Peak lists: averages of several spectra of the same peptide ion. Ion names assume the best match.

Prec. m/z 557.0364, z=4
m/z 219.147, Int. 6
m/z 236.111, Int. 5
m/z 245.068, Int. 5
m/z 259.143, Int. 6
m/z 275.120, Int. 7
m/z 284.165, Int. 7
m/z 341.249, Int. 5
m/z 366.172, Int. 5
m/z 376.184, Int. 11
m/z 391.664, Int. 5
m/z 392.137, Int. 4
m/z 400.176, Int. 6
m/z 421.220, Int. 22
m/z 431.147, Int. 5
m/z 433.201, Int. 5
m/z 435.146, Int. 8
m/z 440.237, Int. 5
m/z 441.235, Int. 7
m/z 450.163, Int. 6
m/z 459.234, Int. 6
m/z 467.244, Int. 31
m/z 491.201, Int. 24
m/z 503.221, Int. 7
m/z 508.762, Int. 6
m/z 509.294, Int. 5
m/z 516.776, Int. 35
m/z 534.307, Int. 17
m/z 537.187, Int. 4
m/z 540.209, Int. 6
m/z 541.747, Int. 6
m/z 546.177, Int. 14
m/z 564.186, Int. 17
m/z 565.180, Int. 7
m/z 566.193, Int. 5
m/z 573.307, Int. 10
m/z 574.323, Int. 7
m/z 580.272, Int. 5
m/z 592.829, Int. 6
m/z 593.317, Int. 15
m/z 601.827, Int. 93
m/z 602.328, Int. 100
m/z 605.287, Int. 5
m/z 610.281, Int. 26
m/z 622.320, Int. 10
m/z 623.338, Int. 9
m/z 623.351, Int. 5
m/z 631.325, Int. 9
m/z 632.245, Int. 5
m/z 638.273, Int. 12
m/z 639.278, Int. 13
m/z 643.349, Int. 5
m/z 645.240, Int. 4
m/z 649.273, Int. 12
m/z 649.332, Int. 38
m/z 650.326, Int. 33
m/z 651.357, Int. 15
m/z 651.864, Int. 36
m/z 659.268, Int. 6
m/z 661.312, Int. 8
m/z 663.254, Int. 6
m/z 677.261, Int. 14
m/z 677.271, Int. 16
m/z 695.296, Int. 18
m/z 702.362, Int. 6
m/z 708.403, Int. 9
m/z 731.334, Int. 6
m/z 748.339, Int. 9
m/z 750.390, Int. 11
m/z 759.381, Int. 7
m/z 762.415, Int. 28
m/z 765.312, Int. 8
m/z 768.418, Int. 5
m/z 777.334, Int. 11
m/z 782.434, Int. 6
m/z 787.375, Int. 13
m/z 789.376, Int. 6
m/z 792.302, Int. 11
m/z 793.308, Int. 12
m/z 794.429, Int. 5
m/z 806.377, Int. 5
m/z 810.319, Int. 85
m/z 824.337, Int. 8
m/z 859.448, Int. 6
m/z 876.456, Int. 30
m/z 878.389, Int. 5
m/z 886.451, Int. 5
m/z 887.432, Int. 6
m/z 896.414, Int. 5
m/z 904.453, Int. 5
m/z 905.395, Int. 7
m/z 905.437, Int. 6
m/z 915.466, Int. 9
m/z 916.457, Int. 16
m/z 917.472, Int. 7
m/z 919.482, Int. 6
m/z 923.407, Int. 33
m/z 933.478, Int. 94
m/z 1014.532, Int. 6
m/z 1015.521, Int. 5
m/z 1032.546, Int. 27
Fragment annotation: 219.147 -> a2; 259.143 -> y4-NH3²⁺; 275.120 -> internal HH; 284.165 -> y2; 366.172 -> internal DLH; 376.184 -> b3; 392.137 -> internal EDF; 421.220 -> y3; 433.201 -> internal FGDL; 435.146 -> internal DFGD; 459.234 -> y8-NH3²⁺; 491.201 -> b4; 508.762 -> y9-NH3²⁺; 534.307 -> y4; 593.317 -> y11-H2O²⁺; 602.328 -> y11²⁺; 610.281 -> a5; 631.325 -> y5-H2O; 638.273 -> b5; 643.349 -> y12-NH3²⁺; 649.332 -> y5; 651.864 -> y12²⁺; 677.271 -> b6-H2O; 695.296 -> b6; 708.403 -> y13²⁺; 762.415 -> y6; 792.302 -> b7-H2O; 794.429 -> y15²⁺; 810.319 -> b7; 859.448 -> y7-H2O; 905.395 -> b8-H2O; 916.457 -> y8-H2O; 917.472 -> y8-H2O 13C; 923.407 -> b8; 1015.521 -> y9-H2O
Putative peptide: FVEDFGDLVGLVGN[+0.9840]LDLHHK [99%]
Calculated mass: 2224.1164 Da
Order not shown by the fragments: F1-E3, G10-N14, H19-K20

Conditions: The sample originates from Zea mays. Fragmentation by CID.